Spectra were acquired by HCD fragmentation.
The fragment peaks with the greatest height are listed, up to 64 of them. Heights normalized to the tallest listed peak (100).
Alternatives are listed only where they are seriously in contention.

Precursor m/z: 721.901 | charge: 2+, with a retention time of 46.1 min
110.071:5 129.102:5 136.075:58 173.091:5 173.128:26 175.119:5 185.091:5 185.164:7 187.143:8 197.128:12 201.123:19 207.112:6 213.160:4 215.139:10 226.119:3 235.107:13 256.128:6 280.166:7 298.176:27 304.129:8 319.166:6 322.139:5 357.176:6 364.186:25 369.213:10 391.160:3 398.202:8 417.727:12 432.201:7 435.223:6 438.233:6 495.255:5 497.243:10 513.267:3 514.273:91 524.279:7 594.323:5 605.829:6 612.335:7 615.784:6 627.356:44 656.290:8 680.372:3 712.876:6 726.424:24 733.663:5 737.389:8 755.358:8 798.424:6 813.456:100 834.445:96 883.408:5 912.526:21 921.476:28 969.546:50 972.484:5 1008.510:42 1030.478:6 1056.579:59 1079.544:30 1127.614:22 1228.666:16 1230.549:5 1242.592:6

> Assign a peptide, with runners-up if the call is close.
LTTASGVSVLPQNR
Conf.: high

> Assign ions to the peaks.
173.091	TA internal
175.119	y1
185.164	VL-CO internal
187.143	a2
197.128	b2-H2O
213.160	VL internal
215.139	b2
226.119	PQ internal
298.176	b3-H2O
369.213	b4-H2O
497.243	y4-NH3
513.267	b6-H2O
514.273	y4
605.829	y12-H2O++
612.335	b7-H2O
627.356	y5
726.424	y6
813.456	y7
912.526	y8
969.546	y9
1056.579	y10
1127.614	y11
1228.666	y12

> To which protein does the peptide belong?
Secernin-1 (SCRN1, Q12765), residues 273 to 286.

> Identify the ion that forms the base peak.
The m/z 813.456 peak is y7, meaning the last 7 residues (SVLPQNR), charge 1+.

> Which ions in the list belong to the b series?
b2.

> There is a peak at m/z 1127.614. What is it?
The annotation at m/z 1127.614 is y11, which stands for the last 11 residues (ASGVSVLPQNR), charge 1+.